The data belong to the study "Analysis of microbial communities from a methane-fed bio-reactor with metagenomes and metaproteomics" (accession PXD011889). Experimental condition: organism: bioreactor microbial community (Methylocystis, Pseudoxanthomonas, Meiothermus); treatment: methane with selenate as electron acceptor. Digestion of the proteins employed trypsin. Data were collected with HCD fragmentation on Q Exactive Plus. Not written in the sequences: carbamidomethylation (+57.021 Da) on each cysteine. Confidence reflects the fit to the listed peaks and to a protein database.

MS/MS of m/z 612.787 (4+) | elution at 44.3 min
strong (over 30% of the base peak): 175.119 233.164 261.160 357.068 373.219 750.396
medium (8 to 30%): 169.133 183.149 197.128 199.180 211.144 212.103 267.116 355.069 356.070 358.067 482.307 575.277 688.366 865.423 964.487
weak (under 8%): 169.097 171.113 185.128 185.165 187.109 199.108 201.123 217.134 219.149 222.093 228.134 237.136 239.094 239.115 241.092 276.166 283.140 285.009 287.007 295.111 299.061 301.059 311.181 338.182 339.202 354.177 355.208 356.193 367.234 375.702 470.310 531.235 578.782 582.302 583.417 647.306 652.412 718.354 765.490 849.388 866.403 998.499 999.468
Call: MYVHTSFPNNTFALDLSDPTR plus a sodium ion in place of a proton (+21.982 Da), site not determined, probability 90%
What each peak is:
y(3)	373.219
y(1)	175.119
a(2)	267.116
y(6)	688.366
y(5)	575.277
y(3)-H2O	355.208
b(2)	295.111
y(3)-NH3	356.193
y(10)++	578.782
internal-VHT	338.182
y(2)	276.166
b(4)	531.235